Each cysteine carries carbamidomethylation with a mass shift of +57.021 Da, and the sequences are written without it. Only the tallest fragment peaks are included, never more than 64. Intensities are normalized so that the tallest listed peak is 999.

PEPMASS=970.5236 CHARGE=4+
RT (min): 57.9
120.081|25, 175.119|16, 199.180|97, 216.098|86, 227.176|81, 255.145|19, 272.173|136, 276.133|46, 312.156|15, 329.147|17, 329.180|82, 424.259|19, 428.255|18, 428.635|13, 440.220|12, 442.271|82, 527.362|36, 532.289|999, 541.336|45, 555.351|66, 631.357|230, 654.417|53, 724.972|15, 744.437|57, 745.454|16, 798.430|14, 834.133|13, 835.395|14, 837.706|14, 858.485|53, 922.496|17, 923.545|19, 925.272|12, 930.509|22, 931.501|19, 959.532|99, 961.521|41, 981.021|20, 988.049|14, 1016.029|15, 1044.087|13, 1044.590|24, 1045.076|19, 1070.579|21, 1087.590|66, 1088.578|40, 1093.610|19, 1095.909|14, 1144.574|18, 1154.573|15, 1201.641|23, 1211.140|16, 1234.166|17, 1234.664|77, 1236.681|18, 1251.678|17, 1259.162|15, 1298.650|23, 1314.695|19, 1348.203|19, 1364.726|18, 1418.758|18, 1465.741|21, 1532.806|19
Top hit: LISQIVSSITASLRFDGALNVDLTEFQTNLVPYPR selected as M+1 (confidence 90%)
Share of listed intensity explained: 78%
Measured neutral mass: 3878.065 Da (M+1 peak)
Order taken from the database: S3-Q4, S7-A18, L19-N20, D22-E25, P32-Y33
Fragment ions: y(1) 175.119; y(2) 272.173; y(4) 532.289; y(5) 631.357; y(6) 744.437; y(7) 858.485; y(8) 959.532; y(9) 1087.590; y(10) 1234.664; b(2) 227.176; b(4) 442.271; b(5) 555.351; b(6) 654.417; b(18)^2 930.509; b(20)^2 1044.087; b(21)^2 1093.610; y(2)-NH3 255.145; y(9)-NH3 1070.579; b(4)-H2O 424.259; b(9)-H2O 923.545; a(2) 199.180; internal SQ 216.098; internal FQ 276.133; internal NVD 329.147; internal ISQ 329.180; F immonium 120.081; b(20)^2+i 1044.590

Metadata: Organism(s): Homo sapiens. Protein cleavage by trypsin. The fragmentation method was HCD.